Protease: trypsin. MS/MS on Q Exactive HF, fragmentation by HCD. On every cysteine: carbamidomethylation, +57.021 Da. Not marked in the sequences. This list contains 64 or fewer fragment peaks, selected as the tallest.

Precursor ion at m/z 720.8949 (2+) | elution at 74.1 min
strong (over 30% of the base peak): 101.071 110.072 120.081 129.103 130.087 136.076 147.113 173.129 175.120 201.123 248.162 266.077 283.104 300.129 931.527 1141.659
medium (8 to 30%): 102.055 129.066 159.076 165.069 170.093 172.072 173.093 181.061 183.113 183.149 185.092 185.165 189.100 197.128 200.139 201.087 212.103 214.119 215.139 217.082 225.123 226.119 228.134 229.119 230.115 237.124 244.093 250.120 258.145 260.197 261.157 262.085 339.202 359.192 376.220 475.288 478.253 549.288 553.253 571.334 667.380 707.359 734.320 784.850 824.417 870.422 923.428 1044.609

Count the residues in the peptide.
The peptide is 14 residues long.

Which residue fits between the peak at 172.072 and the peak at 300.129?
Measured gap 128.057 versus residue mass 128.059: a match to glutamine (Q).

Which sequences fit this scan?
1. NGQPLGASQLVQTK (prob. 99%)

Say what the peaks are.
y1	147.113
y2	248.162
y3	376.220
y4	475.288
y9	931.527
y10	1044.609
y11	1141.659
y11²⁺	571.334
b2	172.072
b3	300.129
y1-H2O	129.103
y1-NH3	130.087
y3-NH3	359.192
b3-NH3	283.104
int QPL	339.202
imm Q	101.071

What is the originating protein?
Kettin homolog (ketn-1, V6CLP5, Caenorhabditis elegans), residues 2958 to 2971.